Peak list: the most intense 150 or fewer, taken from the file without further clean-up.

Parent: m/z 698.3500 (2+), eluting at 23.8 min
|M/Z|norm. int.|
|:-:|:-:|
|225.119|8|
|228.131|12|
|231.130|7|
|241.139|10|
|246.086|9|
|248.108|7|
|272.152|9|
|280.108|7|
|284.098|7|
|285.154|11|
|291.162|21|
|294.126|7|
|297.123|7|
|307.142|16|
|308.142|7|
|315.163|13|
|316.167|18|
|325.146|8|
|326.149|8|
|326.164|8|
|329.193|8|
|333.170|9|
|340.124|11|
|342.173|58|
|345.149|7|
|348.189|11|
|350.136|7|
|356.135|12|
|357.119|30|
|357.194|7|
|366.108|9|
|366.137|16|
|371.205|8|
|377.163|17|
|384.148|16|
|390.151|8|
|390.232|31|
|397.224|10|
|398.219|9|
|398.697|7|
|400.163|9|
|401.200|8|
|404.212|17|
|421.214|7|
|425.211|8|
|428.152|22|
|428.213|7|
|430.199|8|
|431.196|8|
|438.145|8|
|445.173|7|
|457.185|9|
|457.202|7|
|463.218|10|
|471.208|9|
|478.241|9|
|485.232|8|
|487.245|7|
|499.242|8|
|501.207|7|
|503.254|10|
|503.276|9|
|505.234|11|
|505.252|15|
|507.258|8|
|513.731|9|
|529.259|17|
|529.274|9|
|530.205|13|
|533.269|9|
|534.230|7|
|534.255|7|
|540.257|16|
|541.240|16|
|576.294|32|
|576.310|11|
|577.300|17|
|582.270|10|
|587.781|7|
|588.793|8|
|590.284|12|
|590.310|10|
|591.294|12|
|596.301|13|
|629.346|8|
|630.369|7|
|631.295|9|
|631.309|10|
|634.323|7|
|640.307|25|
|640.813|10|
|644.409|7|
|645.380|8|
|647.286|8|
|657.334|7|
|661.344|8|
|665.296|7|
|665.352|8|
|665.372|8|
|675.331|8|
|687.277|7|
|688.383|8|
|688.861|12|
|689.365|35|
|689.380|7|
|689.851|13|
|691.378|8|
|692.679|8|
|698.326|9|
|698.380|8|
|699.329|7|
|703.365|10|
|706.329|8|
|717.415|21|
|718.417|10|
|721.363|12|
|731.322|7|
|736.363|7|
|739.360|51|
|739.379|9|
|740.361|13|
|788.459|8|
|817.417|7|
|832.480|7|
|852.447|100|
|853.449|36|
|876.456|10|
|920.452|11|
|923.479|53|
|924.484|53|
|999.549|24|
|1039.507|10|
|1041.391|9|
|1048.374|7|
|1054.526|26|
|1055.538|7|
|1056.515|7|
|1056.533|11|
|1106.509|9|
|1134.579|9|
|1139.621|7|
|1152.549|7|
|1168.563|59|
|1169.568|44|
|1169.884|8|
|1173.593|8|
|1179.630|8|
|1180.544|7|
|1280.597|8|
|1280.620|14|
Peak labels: 291.162 y3, 390.232 y4, 505.252 y5, 576.294 y6, 739.360 y7, 852.447 y8, 923.479 y9, 1054.526 y10, 1168.563 y11, 228.131 b2, 342.173 b3, 657.334 b6, 487.245 y5-H2O, 721.363 y7-H2O, 325.146 b3-NH3, 640.307 b6-NH3, 316.167 int(MAL), 348.189 int(ALY), 463.218 int(LYAD), 577.300 y6 M+1, 740.361 y7 M+1, 853.449 y8 M+1, 924.484 y9 M+1, 1055.538 y10 M+1, 1169.568 y11 M+1
Proposed peptides:
#1 VQNMALYADVSGK (confidence 0.99)
PTMs: none
Elemental formula: C60H98N16O20S
Matched intensity: 37%
Taxon: Mus musculus
Observed mass: 1394.685 Da

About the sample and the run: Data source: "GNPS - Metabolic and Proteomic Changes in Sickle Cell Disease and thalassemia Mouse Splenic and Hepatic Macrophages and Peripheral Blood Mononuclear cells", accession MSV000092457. Species: Mus musculus. The proteins were cleaved with trypsin. Tandem mass spectra were obtained on timsTOF Pro 2.